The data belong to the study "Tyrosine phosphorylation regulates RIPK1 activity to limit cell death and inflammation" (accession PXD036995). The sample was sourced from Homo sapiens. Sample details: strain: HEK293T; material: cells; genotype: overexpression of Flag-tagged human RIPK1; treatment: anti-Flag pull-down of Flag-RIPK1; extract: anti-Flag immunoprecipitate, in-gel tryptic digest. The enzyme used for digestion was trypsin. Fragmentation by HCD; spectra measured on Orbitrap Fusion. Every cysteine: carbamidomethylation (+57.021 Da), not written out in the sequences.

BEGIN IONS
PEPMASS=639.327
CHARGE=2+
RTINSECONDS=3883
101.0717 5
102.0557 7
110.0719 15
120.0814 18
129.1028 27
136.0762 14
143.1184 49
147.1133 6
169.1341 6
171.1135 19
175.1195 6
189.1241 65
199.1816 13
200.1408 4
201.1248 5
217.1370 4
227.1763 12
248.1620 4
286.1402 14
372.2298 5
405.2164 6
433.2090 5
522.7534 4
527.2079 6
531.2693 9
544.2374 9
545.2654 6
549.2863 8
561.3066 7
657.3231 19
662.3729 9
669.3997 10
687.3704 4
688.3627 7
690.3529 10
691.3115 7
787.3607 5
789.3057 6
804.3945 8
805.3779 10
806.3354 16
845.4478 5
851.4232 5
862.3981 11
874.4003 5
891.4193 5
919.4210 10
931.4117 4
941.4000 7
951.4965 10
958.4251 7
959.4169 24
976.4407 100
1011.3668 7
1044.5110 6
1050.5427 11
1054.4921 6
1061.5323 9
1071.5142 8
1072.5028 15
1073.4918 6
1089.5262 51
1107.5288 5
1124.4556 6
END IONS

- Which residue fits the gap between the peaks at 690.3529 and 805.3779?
  Difference 115.0250, in line with aspartate (D) (residue mass 115.0269).

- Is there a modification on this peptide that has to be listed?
  No, none to report.

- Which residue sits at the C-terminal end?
  Glycine (G)

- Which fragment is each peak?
  189.12: y2 +LG
845.45: y8
1107.53: y10 +DF
171.11: b2 +GI
286.14: b3 +D
433.21: b4 +F
561.31: b5 +K
690.35: b6 +E
805.38: b7 +D
862.40: b8 +G
976.44: b9 +N
1089.53: b10 +I
545.27: b10++
787.36: b7-H2O
958.43: b9-H2O
959.42: b9-NH3
1071.51: b10-H2O
1072.50: b10-NH3
143.12: a2
405.22: a4
1061.53: a10
199.18: IL-CO internal
227.18: IL internal
102.06: E immonium
120.08: F immonium

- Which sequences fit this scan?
    GIDFKEDGNILG, probability 0.99

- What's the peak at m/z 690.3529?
  Assignment for m/z 690.3529: b6, i.e. the first 6 residues (GIDFKE), charge 1+.

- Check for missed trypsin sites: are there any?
  Yes; the enzyme missed 1, after K5.